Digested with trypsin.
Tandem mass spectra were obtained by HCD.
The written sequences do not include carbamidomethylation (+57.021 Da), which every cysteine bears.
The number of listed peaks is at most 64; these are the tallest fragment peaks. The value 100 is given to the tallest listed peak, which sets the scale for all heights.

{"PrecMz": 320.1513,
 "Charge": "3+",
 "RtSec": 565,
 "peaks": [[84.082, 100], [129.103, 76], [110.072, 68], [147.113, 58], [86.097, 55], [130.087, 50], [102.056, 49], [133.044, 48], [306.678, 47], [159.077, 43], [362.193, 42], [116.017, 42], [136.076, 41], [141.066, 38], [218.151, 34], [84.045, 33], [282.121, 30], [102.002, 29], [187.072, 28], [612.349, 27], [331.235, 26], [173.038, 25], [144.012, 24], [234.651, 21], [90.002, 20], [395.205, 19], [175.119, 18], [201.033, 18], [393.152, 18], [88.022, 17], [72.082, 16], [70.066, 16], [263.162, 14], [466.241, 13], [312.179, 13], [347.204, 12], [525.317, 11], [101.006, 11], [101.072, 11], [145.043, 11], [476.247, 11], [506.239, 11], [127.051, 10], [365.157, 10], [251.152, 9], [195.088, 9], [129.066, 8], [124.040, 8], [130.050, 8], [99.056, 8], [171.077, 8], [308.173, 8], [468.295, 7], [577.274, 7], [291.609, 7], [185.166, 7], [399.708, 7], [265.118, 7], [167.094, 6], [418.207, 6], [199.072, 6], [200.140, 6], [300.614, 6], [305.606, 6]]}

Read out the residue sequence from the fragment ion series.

The 3+ precursor at m/z 320.1513 corresponds to a neutral mass of 957.432 Da.

The y ions, taken from the C-terminus, build up from water plus a proton (19.018):
y1 147.113: +128.095 = K
y2 218.151: +71.038 = A
y3 331.235: +113.084 = L/I
y4 468.295: +137.060 = H
y5 525.317: +57.022 = G
y6 612.349: +87.032 = S
How far from the last y ion to MH+? 346.09 = a mass that would fit C(+57.02) + W

Result: <346.09>SGHLAK, incomplete where a mass is shown. Read L as L or I.

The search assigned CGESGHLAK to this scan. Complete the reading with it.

346.09 Da is C(+57.02)GE, whose residues add up to 346.095.
Calculated mass 957.434 Da; observed 957.432 Da.

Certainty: confident, 99%
Assigned peaks: imm K-NH3 = 84.082, y1-H2O = 129.103, imm H = 110.072, y1 = 147.113, imm L/I = 86.097, y1-NH3 = 130.087, imm E = 102.056, a1 = 133.044, y6²⁺ = 306.678, y7-H2O²⁺ = 362.193, y2 = 218.151, imm E-H2O = 84.045, int. SGH = 282.121, y6 = 612.349, y3 = 331.235, y4²⁺ = 234.651, int. SGHL = 395.205, y5²⁺ = 263.162, y5 = 525.317, int. GHL = 308.173, y4 = 468.295, y8²⁺ = 399.708, y2-H2O = 200.140, b6-H2O²⁺ = 305.606